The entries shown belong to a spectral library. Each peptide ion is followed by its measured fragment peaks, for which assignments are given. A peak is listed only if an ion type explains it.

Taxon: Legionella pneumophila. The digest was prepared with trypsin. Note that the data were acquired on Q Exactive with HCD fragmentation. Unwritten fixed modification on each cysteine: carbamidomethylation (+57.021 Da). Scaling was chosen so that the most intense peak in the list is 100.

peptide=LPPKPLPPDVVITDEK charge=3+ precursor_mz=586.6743
129.102;80 (y1-H2O)
130.086;11 (y1-NH3)
147.113;18 (y1)
183.149;100 (a2)
211.144;62 (b2)
258.145;32 (y2-H2O)
276.155;43 (y2)
323.208;17 (internal PPK)
391.182;11 (y3)
436.292;14 (b4)
492.230;38 (y4)
505.350;14 (a5)
533.345;45 (b5)
556.796;68 (y10 2+)
605.314;57 (y5)
630.398;12 (internal PPKPLP)
646.429;18 (b6)
704.383;39 (y6)
774.438;13 (y14 2+)
803.451;17 (y7)
822.965;12 (y15 2+)
918.478;17 (y8)
955.562;11 (b9)
1015.531;43 (y9)
1054.630;11 (b10)
1112.584;43 (y10)
1322.721;28 (y12)
Confidence: secure, 99%

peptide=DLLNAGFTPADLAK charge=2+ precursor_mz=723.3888
120.081;30 (immonium F)
129.102;8 (y1-H2O)
147.113;11 (y1)
158.092;7 (internal NA-CO)
186.087;16 (internal NA)
199.181;8 (internal LL-CO)
200.140;8 (y2-H2O)
201.124;79 (a2)
218.150;8 (y2)
227.176;7 (internal LL)
228.134;22 (internal LN)
229.118;100 (b2)
284.124;10 (internal PAD)
299.171;7 (internal LNA)
300.155;7 (internal ADL)
331.234;10 (y3)
342.202;20 (b3)
385.171;5 (internal TPAD)
397.208;6 (internal PADL)
446.261;8 (y4)
456.246;9 (b4)
468.246;9 (internal PADLA)
527.282;17 (b5)
614.351;58 (y6)
715.399;34 (y7)
862.467;19 (y8)
919.489;71 (y9)
990.526;29 (y10)
1087.543;10 (y11-NH3)
1104.569;35 (y11)
Confidence: secure, 99%

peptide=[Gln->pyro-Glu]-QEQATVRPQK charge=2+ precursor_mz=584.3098
101.071;27 (immonium Q)
129.102;39 (y1-H2O)
130.086;10 (y1-NH3)
147.113;24 (y1)
173.092;3 (internal AT)
200.103;5 (internal QA)
213.087;6 (a2)
226.119;8 (internal PQ)
241.082;25 (b2)
258.109;10 (internal EQ)
341.145;7 (a3)
351.130;9 (b3-H2O)
369.141;100 (b3)
372.224;26 (y3)
391.237;3 (y7-H2O 2+)
440.178;18 (b4)
455.267;10 (y8-H2O 2+)
455.758;9 (y8-NH3 2+)
511.299;6 (y4-NH3)
523.215;25 (b5-H2O)
528.326;51 (y4)
541.226;10 (b5)
575.304;11 (p-H2O 2+)
575.797;13 (p-NH3 2+)
610.366;6 (y5-NH3)
622.284;2 (b6-H2O)
627.394;44 (y5)
711.415;6 (y6-NH3)
728.442;72 (y6)
796.396;23 (b7)
799.479;49 (y7)
910.512;5 (y8-NH3)
1021.507;12 (b9)
Confidence: secure, 99%